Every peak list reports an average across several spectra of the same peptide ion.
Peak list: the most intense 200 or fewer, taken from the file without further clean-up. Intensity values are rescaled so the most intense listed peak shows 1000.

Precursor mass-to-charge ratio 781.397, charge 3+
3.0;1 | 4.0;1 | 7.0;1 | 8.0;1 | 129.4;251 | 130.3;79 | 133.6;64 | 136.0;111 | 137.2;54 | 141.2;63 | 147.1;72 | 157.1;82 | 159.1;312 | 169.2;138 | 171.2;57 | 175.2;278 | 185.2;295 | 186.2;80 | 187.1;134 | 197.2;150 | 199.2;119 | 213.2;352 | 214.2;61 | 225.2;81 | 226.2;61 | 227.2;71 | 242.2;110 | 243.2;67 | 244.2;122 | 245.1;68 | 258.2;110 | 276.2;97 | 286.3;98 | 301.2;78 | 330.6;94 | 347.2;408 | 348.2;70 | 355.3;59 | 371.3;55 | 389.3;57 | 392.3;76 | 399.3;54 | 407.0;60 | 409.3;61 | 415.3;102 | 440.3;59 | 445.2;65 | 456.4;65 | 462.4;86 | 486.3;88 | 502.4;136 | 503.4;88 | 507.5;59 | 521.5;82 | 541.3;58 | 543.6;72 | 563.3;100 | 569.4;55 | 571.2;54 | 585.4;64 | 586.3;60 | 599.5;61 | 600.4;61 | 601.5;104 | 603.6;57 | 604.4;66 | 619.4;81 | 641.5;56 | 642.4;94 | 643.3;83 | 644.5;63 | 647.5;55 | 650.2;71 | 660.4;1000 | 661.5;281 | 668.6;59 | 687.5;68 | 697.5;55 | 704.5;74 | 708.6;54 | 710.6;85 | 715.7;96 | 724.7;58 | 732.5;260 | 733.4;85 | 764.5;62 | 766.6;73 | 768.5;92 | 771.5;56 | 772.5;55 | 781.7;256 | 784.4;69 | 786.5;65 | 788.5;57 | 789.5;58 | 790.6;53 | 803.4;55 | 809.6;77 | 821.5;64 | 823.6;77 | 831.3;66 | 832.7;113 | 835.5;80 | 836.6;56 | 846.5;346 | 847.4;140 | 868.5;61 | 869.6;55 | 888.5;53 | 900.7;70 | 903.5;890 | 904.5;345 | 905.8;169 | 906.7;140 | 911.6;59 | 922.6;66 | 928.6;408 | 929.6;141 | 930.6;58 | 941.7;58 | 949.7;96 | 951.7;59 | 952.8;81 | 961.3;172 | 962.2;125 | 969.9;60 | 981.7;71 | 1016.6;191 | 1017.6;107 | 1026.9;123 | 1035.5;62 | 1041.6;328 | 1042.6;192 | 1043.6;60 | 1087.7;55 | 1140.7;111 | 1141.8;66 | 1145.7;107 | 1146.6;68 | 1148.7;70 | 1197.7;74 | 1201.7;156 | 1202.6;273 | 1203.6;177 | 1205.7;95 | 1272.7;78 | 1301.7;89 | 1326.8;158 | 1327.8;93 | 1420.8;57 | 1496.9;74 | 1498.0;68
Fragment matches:
  175.2 y1 +R
  347.2 y3 +GD
  462.4 y4 +D
  563.3 y5 +T
  660.4 y6 +P
  846.5 y7 +W
  903.5 y8 +G
  1016.6 y9 +I
  1145.7 y10 +E
  1202.6 y11 +G
  1301.7 y12 +V
  244.2 b2 +KN(deam)
  301.2 b3 +G
  619.4 b6 +FGN
  732.5 b7 +L
  415.3 b8(2+) +P
  928.6 b9 +V
  1041.6 b10 +I
  521.5 b10(2+)
  1140.7 b11 +V
  1197.7 b12 +G
  599.5 b12(2+)
  1326.8 b13 +E
  1496.9 b15 +IG
  157.1 y1-H2O
  445.2 y4-NH3
  227.2 b2-NH3
  704.5 a7
  642.4 y12-H2O(2+) or y6-H2O
  159.1 imm W
  661.5 y6+i
  733.4 b7+i
  847.4 y7+i
  904.5 y8+i
  929.6 b9+i
  1017.6 y9+i
  1042.6 b10+i
  1141.8 b11+i
  1146.6 y10+i
  1203.6 y11+i
  1327.8 b13+i
  1498.0 b15+i
Peptide candidates:
1. KN(deam)GFGNLPVIVGEIGWPTDGDR: 95%
Formula: C105H160N28O33
Monoisotopic mass: 2341.1703 Da
Backbone bonds with an ion: 17 of 21

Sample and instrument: Sample species: Zea mays. Peptide fragmentation: HCD. MS2 resolution: low (0.5 m/z tolerance).